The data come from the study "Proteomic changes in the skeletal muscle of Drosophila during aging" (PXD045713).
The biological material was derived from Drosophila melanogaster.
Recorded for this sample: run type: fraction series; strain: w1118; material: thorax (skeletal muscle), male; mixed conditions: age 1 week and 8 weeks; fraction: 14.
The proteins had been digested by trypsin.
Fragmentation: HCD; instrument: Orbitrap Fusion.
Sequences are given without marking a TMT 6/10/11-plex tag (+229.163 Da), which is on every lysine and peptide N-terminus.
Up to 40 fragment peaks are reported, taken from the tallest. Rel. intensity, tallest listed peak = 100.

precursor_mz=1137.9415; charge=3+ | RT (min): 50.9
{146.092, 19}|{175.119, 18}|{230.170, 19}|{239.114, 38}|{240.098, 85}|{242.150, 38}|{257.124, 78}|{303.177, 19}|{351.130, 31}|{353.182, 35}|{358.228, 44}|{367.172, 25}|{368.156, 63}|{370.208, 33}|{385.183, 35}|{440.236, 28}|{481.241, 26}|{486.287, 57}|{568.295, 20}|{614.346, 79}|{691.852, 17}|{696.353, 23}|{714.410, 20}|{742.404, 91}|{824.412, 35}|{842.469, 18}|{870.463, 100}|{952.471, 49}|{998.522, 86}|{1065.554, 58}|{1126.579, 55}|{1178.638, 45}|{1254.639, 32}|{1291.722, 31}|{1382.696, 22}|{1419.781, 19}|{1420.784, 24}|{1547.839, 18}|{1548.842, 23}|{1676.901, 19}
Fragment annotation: y1 +R at 175.119 | y2 +Q at 303.177 | y3 +H at 440.236 | y4 +Q at 568.295 | y5 +Q at 696.353 | y6 +Q at 824.412 | y7 +Q at 952.471 | y8 +L at 1065.554 | y9 +L at 1178.638 | y10 +L at 1291.722 | y11 +Q at 1419.781 | y12 +Q at 1547.839 | b1 +Q at 358.228 | b2 +Q at 486.287 | b3 +Q at 614.346 | b4 +Q at 742.404 | b5 +Q at 870.463 | b6 +Q at 998.522 | b7 +Q at 1126.579 | b8 +Q at 1254.639 | b9 +Q at 1382.696 | a4 at 714.410 | a5 at 842.469 | int. QL at 242.150 | int. QQ at 257.124 | int. QQL at 370.208 | int. QQQ at 385.183 | tag ion at 230.170 | y11 isotope at 1420.784 | y12 isotope at 1548.842
Candidate: QQQQQQQQQLQLQQQLLLQQQQHQR (prob. 99%)
PTMs: only the fixed ones | Formula: C140[13C]4H240N49[15N]O46 | Cleavages seen: 21 of 24 | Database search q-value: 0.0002 | Taxon: Drosophila melanogaster | Precursor neutral mass: 3410.803 Da